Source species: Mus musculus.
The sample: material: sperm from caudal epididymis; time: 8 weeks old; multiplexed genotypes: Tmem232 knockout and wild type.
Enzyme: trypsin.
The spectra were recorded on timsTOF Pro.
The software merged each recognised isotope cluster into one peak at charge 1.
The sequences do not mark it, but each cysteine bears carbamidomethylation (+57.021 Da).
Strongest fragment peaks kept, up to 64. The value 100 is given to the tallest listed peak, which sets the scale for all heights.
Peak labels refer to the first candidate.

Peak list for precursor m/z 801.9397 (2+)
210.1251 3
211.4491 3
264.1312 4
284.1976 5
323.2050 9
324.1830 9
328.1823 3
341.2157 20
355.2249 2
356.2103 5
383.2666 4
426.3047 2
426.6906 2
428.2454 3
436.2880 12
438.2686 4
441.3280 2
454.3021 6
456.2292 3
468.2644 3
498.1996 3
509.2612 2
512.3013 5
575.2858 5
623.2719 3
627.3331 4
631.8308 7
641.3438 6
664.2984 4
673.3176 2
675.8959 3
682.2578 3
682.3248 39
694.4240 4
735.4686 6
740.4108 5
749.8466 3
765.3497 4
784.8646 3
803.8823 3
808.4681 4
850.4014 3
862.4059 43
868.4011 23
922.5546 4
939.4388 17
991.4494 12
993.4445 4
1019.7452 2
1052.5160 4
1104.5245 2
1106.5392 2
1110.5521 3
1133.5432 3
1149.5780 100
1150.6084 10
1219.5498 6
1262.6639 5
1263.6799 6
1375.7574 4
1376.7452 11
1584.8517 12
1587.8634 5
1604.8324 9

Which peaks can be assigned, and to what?
y_4: 456.23
y_6: 682.32
y_7: 868.40
y_8: 939.44
y_9: 1052.52
y_10: 1149.58
y_10^2: 575.29
y_11: 1262.66
y_11^2: 631.83
y_12: 1375.76
b_3: 341.22
b_4: 454.30
b_7: 735.47
y_7-H2O: 850.40
b_2-H2O: 210.13
b_3-H2O: 323.21
b_4-H2O: 436.29
a_4: 426.30

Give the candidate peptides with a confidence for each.
QVLLPIAWPEHSGR
Posterior probability: 99%

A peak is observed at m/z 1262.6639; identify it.
The ion y_11 accounts for m/z 1262.6639: the last 11 residues (LPIAWPEHSGR), charge 1+.

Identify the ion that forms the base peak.
mz=1149.5780; ion=y_10; description=the last 10 residues (PIAWPEHSGR), charge 1+

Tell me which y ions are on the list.
y4, y6, y7, y8, y9, y10, y11 and y12.